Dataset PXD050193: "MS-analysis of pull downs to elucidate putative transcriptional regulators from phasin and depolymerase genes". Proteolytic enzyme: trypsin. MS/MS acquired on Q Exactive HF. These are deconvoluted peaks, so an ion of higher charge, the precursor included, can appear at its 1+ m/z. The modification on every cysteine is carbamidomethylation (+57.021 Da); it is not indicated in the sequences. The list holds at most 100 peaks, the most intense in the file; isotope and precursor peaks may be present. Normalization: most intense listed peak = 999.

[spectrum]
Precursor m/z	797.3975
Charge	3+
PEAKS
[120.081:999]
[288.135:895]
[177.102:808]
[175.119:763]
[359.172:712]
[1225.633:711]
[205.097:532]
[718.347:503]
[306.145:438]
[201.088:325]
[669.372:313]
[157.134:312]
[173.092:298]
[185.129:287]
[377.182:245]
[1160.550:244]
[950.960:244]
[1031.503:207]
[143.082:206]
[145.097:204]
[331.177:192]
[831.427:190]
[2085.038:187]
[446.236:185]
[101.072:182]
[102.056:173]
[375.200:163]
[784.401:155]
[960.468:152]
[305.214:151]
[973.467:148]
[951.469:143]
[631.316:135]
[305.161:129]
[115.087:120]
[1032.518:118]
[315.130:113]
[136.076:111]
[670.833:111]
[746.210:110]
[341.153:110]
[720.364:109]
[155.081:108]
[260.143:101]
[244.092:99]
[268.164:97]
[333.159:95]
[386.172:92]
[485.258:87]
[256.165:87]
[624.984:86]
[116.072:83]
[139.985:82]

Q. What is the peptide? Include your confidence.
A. GFTAIADQFVDGIRDDALYFR
Est. probability: 0.99

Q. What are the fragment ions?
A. 101.072 (imm(Q)); 120.081 (imm(F)); 136.076 (imm(Y)); 145.097 (internal TA-CO); 155.081 (internal TA-H2O); 157.134 (internal AI-CO); 173.092 (internal TA); 175.119 (y1); 177.102 (a2); 185.129 (internal AI); 205.097 (b2); 244.092 (internal DQ); 256.165 (internal AIA); 288.135 (b3-H2O); 305.161 (y2-NH3); 306.145 (b3); 315.130 (internal ADQ); 359.172 (b4-H2O); 375.200 (internal QFV); 377.182 (b4); 669.372 (y5); 670.833 (y11++); 720.364 (y12++); 784.401 (y6); 950.960 (y16++); 951.469 (y16++ isotope); 1225.633 (y10); 2085.038 (y18)

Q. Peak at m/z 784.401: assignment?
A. The ion y6 gives the peak at m/z 784.401; it corresponds to the last 6 residues (DALYFR), charge 1+.